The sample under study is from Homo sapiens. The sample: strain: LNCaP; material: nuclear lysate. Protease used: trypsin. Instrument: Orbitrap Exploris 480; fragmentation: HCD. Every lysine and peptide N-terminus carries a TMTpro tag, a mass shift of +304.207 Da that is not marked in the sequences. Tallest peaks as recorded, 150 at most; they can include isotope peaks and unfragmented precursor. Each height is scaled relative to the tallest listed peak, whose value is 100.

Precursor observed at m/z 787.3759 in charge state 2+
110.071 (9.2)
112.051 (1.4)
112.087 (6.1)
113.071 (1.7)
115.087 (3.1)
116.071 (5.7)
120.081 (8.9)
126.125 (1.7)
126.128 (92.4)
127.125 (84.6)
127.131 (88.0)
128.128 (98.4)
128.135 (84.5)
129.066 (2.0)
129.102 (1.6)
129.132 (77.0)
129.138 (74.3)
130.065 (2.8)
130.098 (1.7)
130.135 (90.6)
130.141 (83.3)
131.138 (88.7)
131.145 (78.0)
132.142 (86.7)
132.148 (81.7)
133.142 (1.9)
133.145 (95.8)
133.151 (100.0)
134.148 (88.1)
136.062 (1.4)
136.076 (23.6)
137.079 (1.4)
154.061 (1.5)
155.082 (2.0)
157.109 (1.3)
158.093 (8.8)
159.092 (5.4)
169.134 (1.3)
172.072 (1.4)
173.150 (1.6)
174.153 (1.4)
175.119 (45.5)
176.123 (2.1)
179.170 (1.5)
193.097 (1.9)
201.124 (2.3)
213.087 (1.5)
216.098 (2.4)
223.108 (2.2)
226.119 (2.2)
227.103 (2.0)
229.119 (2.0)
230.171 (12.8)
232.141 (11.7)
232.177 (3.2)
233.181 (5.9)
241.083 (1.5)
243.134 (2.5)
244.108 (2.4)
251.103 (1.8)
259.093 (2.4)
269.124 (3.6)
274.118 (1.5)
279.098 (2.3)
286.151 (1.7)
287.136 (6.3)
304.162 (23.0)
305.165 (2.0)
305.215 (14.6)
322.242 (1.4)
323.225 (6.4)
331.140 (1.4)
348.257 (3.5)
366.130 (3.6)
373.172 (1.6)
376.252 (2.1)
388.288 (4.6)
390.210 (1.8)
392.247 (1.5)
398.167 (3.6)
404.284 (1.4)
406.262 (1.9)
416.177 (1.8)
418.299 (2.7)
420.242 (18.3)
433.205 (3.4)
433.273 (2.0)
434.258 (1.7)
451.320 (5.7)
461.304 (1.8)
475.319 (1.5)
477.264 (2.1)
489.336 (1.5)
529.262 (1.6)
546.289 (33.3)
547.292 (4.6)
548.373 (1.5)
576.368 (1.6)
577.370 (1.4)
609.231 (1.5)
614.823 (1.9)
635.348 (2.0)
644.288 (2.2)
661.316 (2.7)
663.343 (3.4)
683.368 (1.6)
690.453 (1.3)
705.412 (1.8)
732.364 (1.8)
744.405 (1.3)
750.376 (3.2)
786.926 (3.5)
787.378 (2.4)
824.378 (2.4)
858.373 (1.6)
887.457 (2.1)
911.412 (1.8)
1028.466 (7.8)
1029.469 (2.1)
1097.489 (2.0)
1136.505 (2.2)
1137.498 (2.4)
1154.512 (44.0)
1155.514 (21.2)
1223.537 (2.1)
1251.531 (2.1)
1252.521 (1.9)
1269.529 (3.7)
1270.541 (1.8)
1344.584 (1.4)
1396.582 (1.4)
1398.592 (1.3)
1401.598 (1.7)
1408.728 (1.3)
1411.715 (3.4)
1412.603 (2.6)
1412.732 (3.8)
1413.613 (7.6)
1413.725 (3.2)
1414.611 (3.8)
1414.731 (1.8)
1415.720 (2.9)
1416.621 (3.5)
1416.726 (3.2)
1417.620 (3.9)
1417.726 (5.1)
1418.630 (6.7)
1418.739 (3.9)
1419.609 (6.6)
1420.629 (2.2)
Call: N[Deamidated]GWSYDIEER (high)
Modifications: deamidation on N1 | Chemical formula: C63[13C]7H101N15[15N]2O24 | Matched intensity: 87% | Backbone bonds with an ion: 9 of 9 | From protein: NADH dehydrogenase [ubiquinone] iron-sulfur protein 4, mitochondrial (NDUFS4, O43181) | Organism: Homo sapiens | Measured neutral mass: 1572.737 Da
Matched peaks:
* 133.151 = tag reporter
* 128.128 = tag reporter
* 133.145 = tag reporter
* 126.128 = tag reporter
* 130.135 = tag reporter
* 131.138 = tag reporter
* 134.148 = tag reporter
* 127.131 = tag reporter
* 132.142 = tag reporter
* 127.125 = tag reporter
* 128.135 = tag reporter
* 130.141 = tag reporter
* 132.148 = tag reporter
* 131.145 = tag reporter
* 129.132 = tag reporter
* 129.138 = tag reporter
* 175.119 = y1
* 1154.512 = y9
* 546.289 = y4
* 136.076 = imm Y
* 304.162 = y2
* 1155.514 = y9 iso1
* 420.242 = b1
* 305.215 = cleaved tag
* 158.093 = y1-NH3
* 1028.466 = b6
* 287.136 = y2-NH3
* 112.087 = imm R-NH3
* 159.092 = imm W
* 547.292 = y4 iso1
* 366.130 = internal-SYD
* 433.205 = y3
* 663.343 = b3
* 750.376 = b4
* 661.316 = y5
* 243.134 = internal-IE
* 244.108 = internal-GW
* 787.378 = parent²⁺
* 824.378 = y6
* 259.093 = internal-EE
* 279.098 = internal-YD
* 201.124 = internal-DI-CO
* 1136.505 = y9-H2O
* 644.288 = y5-NH3
* 223.108 = internal-SY-CO
* 477.264 = b2
* 1029.469 = b6 iso1
* 176.123 = y1 iso1
* 229.119 = internal-DI
* 305.165 = y2 iso1
* 1097.489 = y8
* 635.348 = a3
* 133.142 = tag reporter
* 416.177 = y3-NH3
* 251.103 = internal-SY
* 911.412 = y7
* 732.364 = b4-H2O
* 286.151 = y2-H2O
* 126.125 = tag reporter
* 529.262 = y4-NH3
* 274.118 = internal-WS
* 241.083 = internal-EE-H2O
* 392.247 = a1
* 331.140 = internal-GWS
* 137.079 = imm Y iso1
* 157.109 = y1-H2O